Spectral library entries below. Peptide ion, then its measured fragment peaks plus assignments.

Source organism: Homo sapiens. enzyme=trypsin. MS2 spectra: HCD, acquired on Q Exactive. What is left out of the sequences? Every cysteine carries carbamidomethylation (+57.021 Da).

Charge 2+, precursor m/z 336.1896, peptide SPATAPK
<pre>
• 292.6738|100 = y6++
• 244.1657|73 = y2
• 129.1024|62 = y1-H2O
• 157.0971|58 = a2
• 110.0717|52
• 175.1192|50
• 487.2882|50 = y5
• 147.1129|45 = y1
• 156.0766|31
• 185.0916|31 = b2
• 225.9990|30
• 323.0271|30
• 136.0757|26
• 416.2528|26 = y4
• 130.0866|26 = y1-NH3
• 197.1286|21
• 315.2032|18 = y3
• 560.2795|17
• 226.1548|17 = y2-H2O
• 169.0975|16
• 141.1022|15
• 283.6682|15 = y6-H2O++
• 145.0972|14
• 129.0664|14
• 155.0815|14
• 171.1492|13
• 328.1842|13
• 327.6895|13
• 112.0872|12
• 102.0554|12
• 173.0928|11
• 101.0713|11
• 401.2180|10
• 489.2351|10
• 470.2757|10
• 341.1852|10 = PATA internal
• 253.9938|10
• 584.3365|10 = y6
• 243.1448|10
• 120.0810|10
• 318.8261|10
• 238.1184|9 = b3-H2O
• 285.1207|9
• 246.1553|9
• 249.9987|9
• 127.0867|9
• 557.2892|9
• 272.1712|8
• 157.1333|8
• 116.0706|8
• 115.0868|8
• 158.0925|7
• 432.2185|7
• 469.2766|7 = y5-H2O
• 304.1574|7
• 159.0763|7
• 243.1084|7
• 226.1178|7
• 415.1918|7
• 295.0198|7
• 154.0972|7
• 128.0817|7
• 373.2181|7
• 266.1152|6
</pre>
Probability correct: 0.99

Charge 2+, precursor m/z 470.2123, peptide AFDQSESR
<pre>
• 242.1499|100
• 175.1193|54 = y1
• 191.1180|46 = a2
• 112.0872|43 = immonium R-NH3
• 120.0811|42 = immonium F
• 257.1608|38
• 128.0820|36
• 721.3117|35 = y6
• 238.1186|32
• 197.0923|25
• 159.1131|24
• 225.1232|21
• 131.1181|20
• 129.1024|18
• 341.2182|18
• 240.1343|15
• 515.3306|14
• 262.1527|14 = y2
• 606.2831|14 = y5
• 478.2267|13 = y4
• 752.3323|13
• 274.1872|11
• 147.1128|11
• 221.0920|11
• 158.0926|11 = y1-NH3
• 219.1131|11 = b2
• 229.1183|10
• 110.0717|10
• 130.0862|9
• 127.0869|9
• 211.1087|8
• 101.0713|7 = immonium Q
• 131.0816|7
• 289.1615|7
• 226.1186|6
• 102.0552|6 = immonium E
• 187.1084|6
• 228.1343|6
• 729.3642|6
• 365.1861|6
• 159.0762|6
• 254.1128|6
• 104.0531|6
• 662.3099|6
• 210.1237|6
• 183.1125|6
• 275.1389|6
• 340.1552|6
• 156.0769|5
• 228.0974|5
• 358.1716|5
• 453.2545|5
• 115.0870|5
• 266.1133|5
• 312.0883|5
• 436.1934|5
• 214.1552|5
• 244.0917|5
• 209.0920|5
• 391.1942|5 = y3
• 263.1020|5
• 100.0762|4
• 256.1291|4
• 296.1618|4
</pre>
Probability correct: 0.99